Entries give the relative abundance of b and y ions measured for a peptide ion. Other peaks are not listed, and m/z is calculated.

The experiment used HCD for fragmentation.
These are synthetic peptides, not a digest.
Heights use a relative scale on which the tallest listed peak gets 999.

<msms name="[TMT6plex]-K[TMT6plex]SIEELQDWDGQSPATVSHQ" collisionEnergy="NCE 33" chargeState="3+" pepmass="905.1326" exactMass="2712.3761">
<masses>147.076 284.135 370.190 371.167 394.276 458.797 470.236 523.318 571.283 579.860 587.428 642.321 643.890 701.403 739.373 787.544 794.443 826.405 851.956 880.467 916.587 944.496 988.012 1011.485 1045.629 1072.057 1122.581 1126.512 1158.714 1172.115 1215.631 1286.772 1312.592 1401.799 1427.619</masses>
<heights>127 317 16 301 48 95 79 365 95 206 63 16 254 999 254 16 95 143 460 159 32 190 222 143 79 48 48 79 79 48 32 48 63 63 32</heights>
<assignment>"y1" "y2" "y7^2" "y3" "b3^2" "b4^2" "y4" "b5^2" "y5" "b6^2" "b1" "y6" "b7^2" "b8^2" "y7" "b3" "b9^2" "y8" "b10^2" "b11^2" "b4" "b12^2" "b13^2" "y10" "b5" "b15^2" "b16^2" "y11" "b6" "b17^2" "b18^2" "b7" "y12" "b8" "y13"</assignment>
</msms>

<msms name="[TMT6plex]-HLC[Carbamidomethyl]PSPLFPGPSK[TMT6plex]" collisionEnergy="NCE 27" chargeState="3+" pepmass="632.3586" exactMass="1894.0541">
<masses>280.684 309.195 320.676 357.721 367.229 376.276 412.718 431.255 461.244 463.308 480.313 517.786 536.324 560.361 591.321 617.382 639.847 640.344 668.358 714.435 824.429 861.503 1034.565 1071.640 1181.634</masses>
<heights>250 50 20 999 40 60 120 230 80 40 40 519 40 170 160 230 30 160 10 789 130 50 120 10 230</heights>
<assignment>"y3^2" "y4^2" "b3^2" "y5^2" "b1" "y1" "b5^2" "y6^2" "b6^2" "y2" "b2" "b7^2" "y8^2" "y3" "b8^2" "y4" "b9^2" "b3" "b10^2" "y5" "b5" "y6" "b7" "y8" "b8"</assignment>
</msms>

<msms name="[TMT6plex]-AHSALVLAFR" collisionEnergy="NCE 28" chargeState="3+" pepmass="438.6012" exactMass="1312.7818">
<masses>175.119 219.637 253.658 263.153 298.671 301.207 303.192 322.187 355.213 393.224 404.748 438.266 461.290 506.309 525.298 596.335 605.377 709.419 718.461 789.498 808.488 876.530</masses>
<heights>100 250 40 579 999 90 20 90 669 470 130 280 20 939 90 340 609 160 300 80 30 20</heights>
<assignment>"y1" "b2^2" "y4^2" "b3^2" "b4^2" "b1" "y5^2" "y2" "b5^2" "y3" "b6^2" "b2" "b7^2" "y4" "b3" "b4" "y5" "b5" "y6" "y7" "b6" "y8"</assignment>
</msms>

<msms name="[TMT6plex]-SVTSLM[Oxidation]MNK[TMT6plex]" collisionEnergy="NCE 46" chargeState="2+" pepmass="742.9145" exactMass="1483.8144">
<masses>317.202 376.276 416.271 490.319 517.318 604.350 621.359 717.434</masses>
<heights>999 350 509 220 509 529 170 300</heights>
<assignment>"b1" "y1" "b2" "y2" "b3" "b4" "y3" "b5"</assignment>
</msms>

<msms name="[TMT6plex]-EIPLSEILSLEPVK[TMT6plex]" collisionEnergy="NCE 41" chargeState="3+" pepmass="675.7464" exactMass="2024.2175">
<masses>286.702 359.213 376.276 472.297 475.344 569.350 572.397 682.434 701.440 769.466 814.524 898.508 901.556 1011.592 1014.640 1124.676 1211.708</masses>
<heights>80 170 470 549 170 40 999 270 160 170 50 919 70 170 20 30 10</heights>
<assignment>"y3^2" "b1" "y1" "b2" "y2" "b3" "y3" "b4" "y4" "b5" "y5" "b6" "y6" "b7" "y7" "b8" "b9"</assignment>
</msms>

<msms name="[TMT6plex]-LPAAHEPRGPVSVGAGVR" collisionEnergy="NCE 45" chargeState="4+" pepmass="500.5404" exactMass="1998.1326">
<masses>175.119 274.187 331.209 343.254 360.224 367.884 386.891 402.246 419.242 424.745 440.307 452.265 459.267 511.344 551.322 558.336 576.336 579.833 582.381 628.359 640.857 645.368 709.387 719.440 721.409 744.436 780.424 841.489 848.483 898.510</masses>
<heights>539 30 120 999 100 40 30 110 30 110 120 20 599 539 30 120 350 40 589 40 20 190 30 40 30 50 10 70 90 150</heights>
<assignment>"y1" "y2" "y3" "b1" "b5^2" "b8^3" "b9^3" "y4" "b10^3" "b6^2" "b2" "b11^3" "y5" "b3" "b8^2" "y6" "y12^2" "b9^2" "b4" "b10^2" "y13^2" "y7" "y14^2" "b5" "b12^2" "y8" "y16^2" "y9" "b6" "y10"</assignment>
</msms>

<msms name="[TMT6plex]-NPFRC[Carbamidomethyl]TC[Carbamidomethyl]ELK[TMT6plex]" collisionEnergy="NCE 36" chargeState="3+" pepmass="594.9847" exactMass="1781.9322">
<masses>245.184 344.213 372.721 376.276 389.720 440.244 441.266 452.737 489.360 503.261 520.259 583.276 588.334 598.310 618.402 647.797 671.844 704.339 720.370 744.435 778.433 879.481 1039.511 1294.587 1407.671</masses>
<heights>10 999 240 659 30 30 80 50 619 50 30 80 220 40 380 330 30 150 929 40 430 210 220 70 60</heights>
<assignment>"y2^2" "b1" "b4^2" "y1" "y4^2" "y5^2" "b2" "b5^2" "y2" "b6^2" "y6^2" "b7^2" "b3" "y7^2" "y3" "b8^2" "y8^2" "b9^2" "y9^2" "b4" "y4" "y5" "y6" "b8" "b9"</assignment>
</msms>

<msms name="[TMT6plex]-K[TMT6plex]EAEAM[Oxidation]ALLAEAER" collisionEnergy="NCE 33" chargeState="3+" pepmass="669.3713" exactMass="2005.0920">
<masses>175.119 294.218 304.162 358.739 375.199 394.258 458.779 494.297 504.241 567.815 575.278 587.428 603.334 659.876 688.362 716.418 751.936 787.508 801.446 816.458 851.976 872.484 987.588 1019.519 1090.556</masses>
<heights>923 152 51 619 645 417 999 809 202 569 658 76 696 784 797 303 139 63 329 76 38 430 76 38 51</heights>
<assignment>"y1" "b1^2" "y2" "b2^2" "y3" "b3^2" "b4^2" "b5^2" "y4" "b6^2" "y5" "b1" "b7^2" "b8^2" "y6" "b9^2" "b10^2" "b3" "y7" "b11^2" "b12^2" "y8" "b5" "y9" "y10"</assignment>
</msms>

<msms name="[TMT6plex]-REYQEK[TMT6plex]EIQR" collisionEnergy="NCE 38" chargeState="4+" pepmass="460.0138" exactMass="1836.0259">
<masses>175.119 193.639 258.161 303.178 339.692 403.722 416.262 431.584 451.785 468.243 474.598 516.306 545.304 554.979 580.335 661.867 678.377 726.388</masses>
<heights>118 206 206 500 118 206 529 235 264 176 999 411 235 176 235 235 88 118</heights>
<assignment>"y1" "b1^2" "b2^2" "y2" "b3^2" "b4^2" "y3" "b6^3" "y5^2" "b5^2" "b7^3" "y6^2" "y4" "b9^3" "y7^2" "y8^2" "b3" "y9^2"</assignment>
</msms>

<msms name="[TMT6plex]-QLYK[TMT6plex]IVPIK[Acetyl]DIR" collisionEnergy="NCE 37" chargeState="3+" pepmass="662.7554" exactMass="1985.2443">
<masses>175.119 288.203 358.229 403.230 471.313 496.321 552.863 602.397 634.376 650.923 676.945 707.465 758.477 783.472 792.518 815.019 850.032 882.541 906.574 991.634 995.625 1104.718 1203.786</masses>
<heights>150 999 120 10 50 130 290 440 40 10 20 50 30 160 30 50 250 40 40 20 30 20 40</heights>
<assignment>"y1" "y2" "b1" "y3" "b2" "b4^2" "b5^2" "b6^2" "b3" "b7^2" "y9^2" "b8^2" "y10^2" "y6" "b9^2" "y11^2" "b10^2" "y7" "b11^2" "b4" "y8" "b5" "b6"</assignment>
</msms>